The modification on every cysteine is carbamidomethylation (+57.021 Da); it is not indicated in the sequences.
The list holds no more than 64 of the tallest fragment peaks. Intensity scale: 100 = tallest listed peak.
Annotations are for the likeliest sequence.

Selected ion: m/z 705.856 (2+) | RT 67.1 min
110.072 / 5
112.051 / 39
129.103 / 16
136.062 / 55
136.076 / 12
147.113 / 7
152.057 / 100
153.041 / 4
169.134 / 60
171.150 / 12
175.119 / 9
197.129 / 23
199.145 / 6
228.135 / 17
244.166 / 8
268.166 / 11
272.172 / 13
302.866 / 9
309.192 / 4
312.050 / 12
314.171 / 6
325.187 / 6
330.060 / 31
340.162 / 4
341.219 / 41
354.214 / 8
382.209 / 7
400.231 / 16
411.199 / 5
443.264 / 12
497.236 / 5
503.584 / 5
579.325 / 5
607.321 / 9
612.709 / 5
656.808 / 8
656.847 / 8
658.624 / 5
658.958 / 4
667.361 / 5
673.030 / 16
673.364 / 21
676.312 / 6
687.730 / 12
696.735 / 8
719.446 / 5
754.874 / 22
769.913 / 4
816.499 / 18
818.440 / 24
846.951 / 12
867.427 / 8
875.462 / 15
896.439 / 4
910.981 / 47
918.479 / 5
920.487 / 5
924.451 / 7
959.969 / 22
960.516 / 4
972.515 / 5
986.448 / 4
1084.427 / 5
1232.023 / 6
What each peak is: [(147.113, "y1 +K"), (244.166, "y2 +P"), (341.219, "y3 +P"), (719.446, "y7"), (816.499, "y8 +P"), (199.145, "b2 +VV"), (314.171, "b3 +D"), (129.103, "y1-H2O"), (443.264, "y9-H3PO4++"), (497.236, "b5-H3PO4"), (972.515, "b10-H3PO4"), (171.150, "a2")]
Top candidate: VVDNS[Phospho]PPPALPPK, 0.90
Mods: phosphorylation on S5
Calculated mass: 1409.6956 Da
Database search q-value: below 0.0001
Measured neutral mass: 1409.697 Da
Residues the ladder does not order: N4-S5, P7-L10

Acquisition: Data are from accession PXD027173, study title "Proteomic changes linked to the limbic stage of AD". The sample was prepared from Homo sapiens. Sample conditions: material: brain tissue, entorhinal cortex; clinical group: Alzheimer's disease (Braak stage III-IV); extract: Fe(III)-IMAC phosphopeptide enrichment. The digest was prepared with trypsin. These are HCD spectra acquired on Q Exactive HF.